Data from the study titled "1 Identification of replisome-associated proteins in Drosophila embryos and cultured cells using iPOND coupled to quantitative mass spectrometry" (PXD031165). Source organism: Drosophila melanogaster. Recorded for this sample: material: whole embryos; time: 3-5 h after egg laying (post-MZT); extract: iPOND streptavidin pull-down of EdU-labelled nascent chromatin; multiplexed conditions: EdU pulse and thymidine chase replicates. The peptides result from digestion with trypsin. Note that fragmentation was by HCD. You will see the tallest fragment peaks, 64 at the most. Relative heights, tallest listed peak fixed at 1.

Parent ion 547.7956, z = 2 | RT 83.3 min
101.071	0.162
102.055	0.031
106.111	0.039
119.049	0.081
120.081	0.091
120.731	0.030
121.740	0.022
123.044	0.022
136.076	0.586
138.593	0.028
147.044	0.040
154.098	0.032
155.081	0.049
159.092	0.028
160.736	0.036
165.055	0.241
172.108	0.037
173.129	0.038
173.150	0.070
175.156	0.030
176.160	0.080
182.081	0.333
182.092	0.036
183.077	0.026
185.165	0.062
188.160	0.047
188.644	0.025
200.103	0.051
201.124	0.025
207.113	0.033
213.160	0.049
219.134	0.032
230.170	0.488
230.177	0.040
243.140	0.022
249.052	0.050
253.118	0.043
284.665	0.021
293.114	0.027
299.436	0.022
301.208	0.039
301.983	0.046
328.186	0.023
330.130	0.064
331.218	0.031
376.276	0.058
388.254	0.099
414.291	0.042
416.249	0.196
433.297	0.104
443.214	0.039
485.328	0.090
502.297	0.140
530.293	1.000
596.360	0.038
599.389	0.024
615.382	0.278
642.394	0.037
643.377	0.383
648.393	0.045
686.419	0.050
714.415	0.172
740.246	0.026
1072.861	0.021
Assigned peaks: b2 at 530.293, imm. Y at 136.076, cleaved tag at 230.170, b3 at 643.377, y1 at 182.081, a3 at 615.382, b1 at 416.249, b4 at 714.415, imm. Q at 101.071, a2 at 502.297, a1 at 388.254, int AQ at 200.103, a4 at 686.419, y2 at 253.118, int AQ-CO at 172.108, imm. W at 159.092
Best match: [+229.1629]-WNLAQAY (prob. 0.98)
Precursor error: +0.7 ppm | Explained intensity: 65% | Backbone bonds with an ion: 6 of 6 | Taxon: Drosophila melanogaster | Precursor neutral mass: 1093.577 Da | Peptide ends: one end was not made by the enzyme | Order not fixed by the main ion series: none